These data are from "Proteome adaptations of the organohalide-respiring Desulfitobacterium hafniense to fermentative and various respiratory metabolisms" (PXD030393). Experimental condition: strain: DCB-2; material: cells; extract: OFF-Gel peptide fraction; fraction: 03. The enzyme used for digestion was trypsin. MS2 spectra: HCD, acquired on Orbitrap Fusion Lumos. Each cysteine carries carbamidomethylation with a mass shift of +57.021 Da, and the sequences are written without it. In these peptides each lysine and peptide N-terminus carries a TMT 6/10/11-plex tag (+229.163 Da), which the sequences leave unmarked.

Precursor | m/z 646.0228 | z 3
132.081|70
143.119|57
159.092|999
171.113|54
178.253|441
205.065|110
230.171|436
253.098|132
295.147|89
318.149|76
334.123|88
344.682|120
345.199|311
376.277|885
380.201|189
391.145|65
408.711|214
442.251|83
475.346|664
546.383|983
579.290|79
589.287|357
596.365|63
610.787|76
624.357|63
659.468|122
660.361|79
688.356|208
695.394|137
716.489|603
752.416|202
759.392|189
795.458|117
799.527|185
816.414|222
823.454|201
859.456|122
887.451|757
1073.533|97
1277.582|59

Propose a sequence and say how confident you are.
DPM(ox)VAGAWM(ox)GLAVK (confident)

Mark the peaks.
159.092 -> Imm-W, 546.383 -> y3, 376.277 -> y1, 887.451 -> b7, 475.346 -> y2, 716.489 -> y5, 230.171 -> intact tag, 589.287 -> b3, 345.199 -> b1, 816.414 -> b6, 688.356 -> b4, 752.416 -> b6-CH4SO, 823.454 -> b7-CH4SO, 759.392 -> b5, 799.527 -> y6-CH4SO, 695.394 -> b5-CH4SO, 859.456 -> a7, 659.468 -> y4, 205.065 -> internal-M(ox)G, 1073.533 -> b8, 334.123 -> internal-WM(ox), 442.251 -> b2, 660.361 -> a4, 318.149 -> internal-M(ox)VA, 391.145 -> internal-WM(ox)G, 624.357 -> b4-CH4SO, 1277.582 -> b10, 143.119 -> internal-VA-CO, 171.113 -> internal-VA

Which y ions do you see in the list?
y1, y2, y3, y4 and y5.